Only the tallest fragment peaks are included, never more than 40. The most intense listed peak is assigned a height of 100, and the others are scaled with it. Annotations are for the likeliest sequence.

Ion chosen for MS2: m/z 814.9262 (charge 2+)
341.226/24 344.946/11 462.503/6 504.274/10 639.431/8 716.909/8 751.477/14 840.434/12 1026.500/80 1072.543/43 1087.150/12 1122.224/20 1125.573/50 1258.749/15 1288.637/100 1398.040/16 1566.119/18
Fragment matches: 504.274 b4, 840.434 y7, 1026.500 y9, 1125.573 y10, 1288.637 y11
Candidate sequences:
  NLLYVADTENHALR (90%)
Mods: none
Calculated monoisotopic mass: 1627.8318 Da
Bond coverage: 4 of 13
Observed mass: 1627.838 Da
Residues whose order the peaks leave open: N1-L3, A6-D7, T8-R14

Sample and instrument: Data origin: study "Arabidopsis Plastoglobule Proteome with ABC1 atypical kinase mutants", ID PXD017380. The sample originates from Arabidopsis thaliana. Experimental condition: strain: Col-0; time: 2.5 weeks growth; medium: soil, 16 hour photoperiod. Cleavage enzyme: trypsin. Data acquired on Q Exactive.